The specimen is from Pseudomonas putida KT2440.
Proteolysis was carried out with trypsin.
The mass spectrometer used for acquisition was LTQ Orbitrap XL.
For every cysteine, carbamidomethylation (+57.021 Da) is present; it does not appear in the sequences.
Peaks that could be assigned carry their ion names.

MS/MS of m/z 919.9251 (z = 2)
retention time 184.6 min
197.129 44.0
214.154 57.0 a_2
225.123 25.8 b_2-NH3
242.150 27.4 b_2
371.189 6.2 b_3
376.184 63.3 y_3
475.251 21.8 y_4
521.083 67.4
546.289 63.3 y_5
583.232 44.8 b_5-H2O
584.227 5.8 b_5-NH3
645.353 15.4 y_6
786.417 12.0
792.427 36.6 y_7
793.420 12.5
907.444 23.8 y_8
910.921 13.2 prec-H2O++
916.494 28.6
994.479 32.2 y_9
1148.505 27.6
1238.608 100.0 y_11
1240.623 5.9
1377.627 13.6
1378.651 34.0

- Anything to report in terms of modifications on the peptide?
  Yes, record deamidation on N9.

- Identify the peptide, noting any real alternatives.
  QLEDDPFSN(deam)FVAVNDK (near certain)

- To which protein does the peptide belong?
  30S ribosomal protein S1 (rpsA, Q88M03), residues 453 to 468.

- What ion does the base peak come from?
  m/z 1238.608 is due to y_11, that is, the last 11 residues (PFSNFVAVNDK), charge 1+.